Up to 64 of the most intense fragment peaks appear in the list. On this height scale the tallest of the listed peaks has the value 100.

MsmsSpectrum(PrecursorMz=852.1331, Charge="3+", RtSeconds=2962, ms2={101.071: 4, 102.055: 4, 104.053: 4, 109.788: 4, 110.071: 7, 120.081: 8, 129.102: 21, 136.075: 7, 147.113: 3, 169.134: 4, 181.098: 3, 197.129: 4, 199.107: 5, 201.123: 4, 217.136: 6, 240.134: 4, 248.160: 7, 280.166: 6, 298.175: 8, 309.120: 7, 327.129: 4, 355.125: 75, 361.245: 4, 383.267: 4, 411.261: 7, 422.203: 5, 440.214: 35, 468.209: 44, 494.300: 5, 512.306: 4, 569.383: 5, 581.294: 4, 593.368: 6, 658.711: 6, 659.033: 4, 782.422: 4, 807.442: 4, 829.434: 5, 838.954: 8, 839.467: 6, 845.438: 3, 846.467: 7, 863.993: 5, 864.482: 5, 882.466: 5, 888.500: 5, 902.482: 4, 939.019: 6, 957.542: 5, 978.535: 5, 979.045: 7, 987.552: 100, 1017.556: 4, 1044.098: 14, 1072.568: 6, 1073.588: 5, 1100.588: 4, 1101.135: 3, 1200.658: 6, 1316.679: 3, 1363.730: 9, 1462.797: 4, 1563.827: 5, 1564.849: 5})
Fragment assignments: y1 +K (147.113); y2 +T (248.160); y3 +I (361.245); y5++ +SF (298.175); y7 +SF (829.434); y8 +K (957.542); y9 +D (1072.568); y10 +K (1200.658); y11 +Y (1363.730); y12 +V (1462.797); y13 +T (1563.827); y13++ (782.422); y14++ +I (838.954); y15++ +V (888.500); y16++ +T (939.019); y17++ +P (987.552); y18++ +L (1044.098); b4 (355.125); b5 +L (468.209); b6 +L (581.294); y1-H2O (129.102); y17-H2O++ (978.535); y17-NH3++ (979.045); a4 (327.129); a5 (440.214); parent-NH3+++ (846.467); internal PT-H2O (181.098); internal PT (199.107); internal TV (201.123); internal LPTV (411.261); internal PTVIT (512.306); imm. Q (101.071); imm. F (120.081); imm. Y (136.075)
Interpretation: [-17.0265]-QAGDLLPTVITVYKDKSFSFITK
ID confidence: very high, 99%
Modifications: cyclisation to pyroglutamate on the N-terminus | Calculated mass: 2553.3730 Da | Mass error: +1.7 ppm | Share of listed intensity explained: 76% | From protein: Large ribosomal subunit protein uL11 (rplK, B2UQY6) | Protein's organism: Akkermansia muciniphila | Observed mass: 2553.377 Da

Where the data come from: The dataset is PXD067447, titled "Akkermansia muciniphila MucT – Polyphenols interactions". The origin of the sample is Akkermansia muciniphila ATCC BAA-835. Recorded for this sample: strain: MucT (ATCC BAA-835); material: cells; medium: basal medium; treatment: vehicle control; time: 21 h. Proteins were subjected to digestion with trypsin. Instrument = Orbitrap Exploris 480; fragmentation = HCD.